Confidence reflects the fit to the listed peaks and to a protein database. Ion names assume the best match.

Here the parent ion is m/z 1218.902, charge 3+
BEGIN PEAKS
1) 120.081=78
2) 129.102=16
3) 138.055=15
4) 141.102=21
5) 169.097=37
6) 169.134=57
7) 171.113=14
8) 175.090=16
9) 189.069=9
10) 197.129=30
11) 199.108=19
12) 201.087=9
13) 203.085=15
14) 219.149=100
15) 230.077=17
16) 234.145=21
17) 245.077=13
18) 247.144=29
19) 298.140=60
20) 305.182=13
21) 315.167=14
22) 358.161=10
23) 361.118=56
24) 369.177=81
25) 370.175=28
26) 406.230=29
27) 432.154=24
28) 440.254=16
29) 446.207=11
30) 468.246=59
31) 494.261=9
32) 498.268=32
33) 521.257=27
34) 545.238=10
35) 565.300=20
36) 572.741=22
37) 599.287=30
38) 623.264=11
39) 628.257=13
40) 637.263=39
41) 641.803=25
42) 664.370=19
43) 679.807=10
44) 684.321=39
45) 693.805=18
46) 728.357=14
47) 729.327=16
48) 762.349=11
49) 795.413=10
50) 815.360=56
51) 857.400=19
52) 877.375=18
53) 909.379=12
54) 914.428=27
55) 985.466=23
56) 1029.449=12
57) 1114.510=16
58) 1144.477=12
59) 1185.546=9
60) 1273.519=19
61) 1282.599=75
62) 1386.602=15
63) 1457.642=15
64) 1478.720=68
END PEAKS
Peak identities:
  234.15 y2
  305.18 y3
  406.23 y4
  521.26 y5
  684.32 y6
  815.36 y7
  914.43 y8
  985.47 y9
  1114.51 y10
  1185.55 y11
  1282.60 y12
  641.80 y12^2
  1478.72 y14
  247.14 b2
  129.10 y1-H2O
  599.29 b6-NH3
  219.15 a2
  230.08 internal-GGD
  298.14 internal-PAE
  358.16 internal-DEL
  361.12 internal-MGGD
  369.18 internal-PAEA
  370.18 internal-PTGN
  468.25 internal-PAEAV
  494.26 internal-PVPAE
  498.27 internal-PTGNK
  565.30 internal-PVPAEA
  120.08 immonium F
Rank 1: FVPTGNKTEEGDDELAMGGDIPVPAEAVMYDTASK 0.90
Modified residues: none
Monoisotopic mass: 3653.6753 Da
Cleavages seen: 13 of 34
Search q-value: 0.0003
Protein match: Lipoprotein, putative (TDE_1072, Q73NT0)
Location: 480-514
Species: Treponema denticola
Neutral mass: 3653.684 Da
Residues whose order the peaks leave open: F1-V2, P3-I21, P22-V23, S34-K35

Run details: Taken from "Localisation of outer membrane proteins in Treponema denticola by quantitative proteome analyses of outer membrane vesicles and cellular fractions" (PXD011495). The sample was taken from Treponema denticola ATCC 35405. Sample details: strain: ATCC 35405. The digest was prepared with trypsin. Instrument: Q Exactive (fragmentation by HCD).